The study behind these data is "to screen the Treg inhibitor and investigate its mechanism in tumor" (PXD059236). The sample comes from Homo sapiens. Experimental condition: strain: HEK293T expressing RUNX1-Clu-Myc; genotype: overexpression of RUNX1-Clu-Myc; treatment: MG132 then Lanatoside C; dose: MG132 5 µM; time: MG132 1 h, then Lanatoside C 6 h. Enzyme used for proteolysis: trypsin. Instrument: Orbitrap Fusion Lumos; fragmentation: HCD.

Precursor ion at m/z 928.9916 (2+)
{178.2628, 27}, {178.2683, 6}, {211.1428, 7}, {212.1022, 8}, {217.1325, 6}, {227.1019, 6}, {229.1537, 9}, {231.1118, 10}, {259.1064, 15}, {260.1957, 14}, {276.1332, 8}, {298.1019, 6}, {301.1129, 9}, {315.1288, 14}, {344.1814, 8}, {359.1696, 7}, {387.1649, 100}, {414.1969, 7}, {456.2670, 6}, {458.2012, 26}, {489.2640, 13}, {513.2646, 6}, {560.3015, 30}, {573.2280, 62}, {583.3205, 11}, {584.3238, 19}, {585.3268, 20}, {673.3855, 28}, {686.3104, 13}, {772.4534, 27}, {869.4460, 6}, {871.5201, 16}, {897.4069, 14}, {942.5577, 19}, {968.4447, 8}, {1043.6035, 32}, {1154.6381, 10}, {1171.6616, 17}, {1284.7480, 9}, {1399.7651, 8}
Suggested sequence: [Gln->pyro-Glu]-QFQADLQTAVVIANDIK
ID confidence: near certain, 99%
Calculated monoisotopic mass: 1855.9680 Da; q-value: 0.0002; Protein match: Cytospin-A (SPECC1L, Q69YQ0); Residues: 748-764; Protein's organism: Homo sapiens; Measured neutral mass: 1855.969 Da
Explained peaks: a2+ at 231.1118 | b2+ at 259.1064 | y2+ at 260.1957 | internal FQ at 276.1332 | internal AND at 301.1129 | internal QAD at 315.1288 | a3+ at 359.1696 | b3+ at 387.1649 | internal IAND at 414.1969 | b4+ at 458.2012 | y4+ at 489.2640 | y5+ at 560.3015 | b5+ at 573.2280 | y6+ at 673.3855 | b6+ at 686.3104 | y7+ at 772.4534 | y8+ at 871.5201 | b8-H2O+ at 897.4069 | y9+ at 942.5577 | b9-H2O+ at 968.4447 | y10+ at 1043.6035 | y11-NH3+ at 1154.6381 | y11+ at 1171.6616 | y12+ at 1284.7480 | y13+ at 1399.7651